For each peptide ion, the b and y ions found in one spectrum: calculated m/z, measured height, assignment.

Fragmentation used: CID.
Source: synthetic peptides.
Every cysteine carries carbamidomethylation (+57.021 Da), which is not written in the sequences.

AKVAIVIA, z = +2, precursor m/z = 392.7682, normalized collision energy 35
m_z=200.139 rel_int=7 label=b2
m_z=203.139 rel_int=24 label=y2
m_z=302.207 rel_int=46 label=y3
m_z=348.244 rel_int=100 label=b7++
m_z=357.250 rel_int=4 label=y7++
m_z=370.245 rel_int=16 label=b4
m_z=415.292 rel_int=16 label=y4
m_z=483.329 rel_int=68 label=b5
m_z=486.329 rel_int=4 label=y5
m_z=582.397 rel_int=51 label=b6
m_z=585.397 rel_int=10 label=y6
m_z=695.481 rel_int=44 label=b7

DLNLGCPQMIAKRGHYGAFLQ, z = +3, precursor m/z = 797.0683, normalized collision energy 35
m_z=343.161 rel_int=8 label=b3
m_z=456.245 rel_int=5 label=b4
m_z=513.267 rel_int=2 label=b5
m_z=624.336 rel_int=2 label=y11++
m_z=673.297 rel_int=2 label=b6
m_z=777.898 rel_int=3 label=b14++
m_z=846.427 rel_int=1 label=b15++
m_z=858.954 rel_int=24 label=y15++
m_z=938.969 rel_int=18 label=y16++
m_z=956.469 rel_int=2 label=b17++
m_z=967.480 rel_int=100 label=y17++
m_z=991.988 rel_int=3 label=b18++
m_z=1024.022 rel_int=22 label=y18++
m_z=1029.449 rel_int=1 label=b9
m_z=1065.522 rel_int=5 label=b19++
m_z=1081.043 rel_int=26 label=y19++
m_z=1122.064 rel_int=20 label=b20++

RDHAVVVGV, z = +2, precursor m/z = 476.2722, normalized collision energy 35
m_z=175.108 rel_int=8 label=y2
m_z=272.135 rel_int=1 label=b2
m_z=274.176 rel_int=21 label=y3
m_z=290.154 rel_int=9 label=b5++
m_z=339.688 rel_int=82 label=b6++
m_z=340.708 rel_int=1 label=y7++
m_z=373.245 rel_int=14 label=y4
m_z=389.222 rel_int=100 label=b7++
m_z=398.222 rel_int=1 label=y8++
m_z=409.194 rel_int=4 label=b3
m_z=417.733 rel_int=100 label=b8++
m_z=543.350 rel_int=4 label=y6
m_z=579.300 rel_int=34 label=b5
m_z=678.368 rel_int=65 label=b6
m_z=680.409 rel_int=2 label=y7
m_z=777.437 rel_int=21 label=b7
m_z=834.458 rel_int=5 label=b8